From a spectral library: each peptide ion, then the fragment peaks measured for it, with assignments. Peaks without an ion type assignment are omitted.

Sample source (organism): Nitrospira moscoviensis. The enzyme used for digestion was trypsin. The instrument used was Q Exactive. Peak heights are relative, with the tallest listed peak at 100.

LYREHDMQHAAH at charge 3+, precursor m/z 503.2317
  104.0529 : 6 [immonium M]
  110.0711 : 100 [immonium H]
  136.0753 : 10 [immonium Y]
  156.0760 : 72 [y1]
  209.1025 : 13 [y2-H2O]
  227.1125 : 18 [y2]
  249.1587 : 5 [a2]
  280.1397 : 6 [y3-H2O]
  298.1496 : 9 [y3]
  350.1830 : 8 [b5^2+]
  407.6937 : 29 [b6^2+]
  435.2110 : 11 [y4]
  473.2176 : 4 [b7^2+]
  537.2437 : 6 [b8^2+]
  538.2338 : 4 [REHD internal]
  597.2621 : 4 [b9-NH3^2+]
  605.7727 : 6 [b9^2+]
  699.3514 : 4 [b5]
  814.3788 : 17 [b6]
  945.4252 : 5 [b7]
  1073.4749 : 13 [b8]
Certainty: 0.99

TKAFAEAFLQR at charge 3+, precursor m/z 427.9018
  101.0708 : 10 [immonium Q]
  102.0552 : 16 [immonium E]
  112.0868 : 9 [immonium R-NH3]
  120.0804 : 100 [immonium F]
  175.1184 : 41 [y1]
  191.1173 : 13 [AF-CO internal]
  219.1121 : 10 [AF internal]
  242.1483 : 8 [LQ internal]
  286.1493 : 15 [y2-NH3]
  303.1756 : 24 [y2]
  416.2598 : 38 [y3]
  563.3264 : 25 [y4]
  634.3581 : 13 [y5]
  648.3375 : 7 [b6]
Certainty: 0.99

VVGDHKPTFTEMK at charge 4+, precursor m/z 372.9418
  104.0528 : 25 [immonium M]
  110.0711 : 61 [immonium H]
  120.0804 : 84 [immonium F]
  129.1017 : 100 [y1-H2O]
  130.0857 : 59 [y1-NH3]
  147.1121 : 74 [y1]
  157.0961 : 11 [VG internal]
  171.1482 : 72 [a2]
  199.1428 : 12 [b2]
  203.1020 : 10 [TE-CO internal]
  231.0950 : 24 [TE internal]
  253.0918 : 14 [DH internal]
  260.1413 : 9 [y2-H2O]
  266.1598 : 23 [HK internal]
  278.1519 : 70 [y2]
  310.1127 : 39 [GDH internal]
  381.1855 : 12 [DHK internal]
  389.1833 : 32 [y3-H2O]
  407.1937 : 11 [y3]
  438.2076 : 27 [GDHK internal]
  637.3008 : 9 [y5-H2O]
  655.3083 : 12 [y5]
  835.3995 : 16 [y7-H2O]
  853.4060 : 40 [y7]
Certainty: 0.99

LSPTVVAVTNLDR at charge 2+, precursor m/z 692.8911
  173.1277 : 34 [a2]
  175.1182 : 89 [y1]
  280.1635 : 20 [b3-H2O]
  298.1747 : 33 [b3]
  381.2122 : 30 [b4-H2O]
  618.3092 : 38 [y5]
  717.3804 : 39 [y6]
  788.4231 : 87 [y7]
  887.4911 : 100 [y8]
  986.5452 : 32 [y9]
  1087.6005 : 25 [y10]
Certainty: 0.99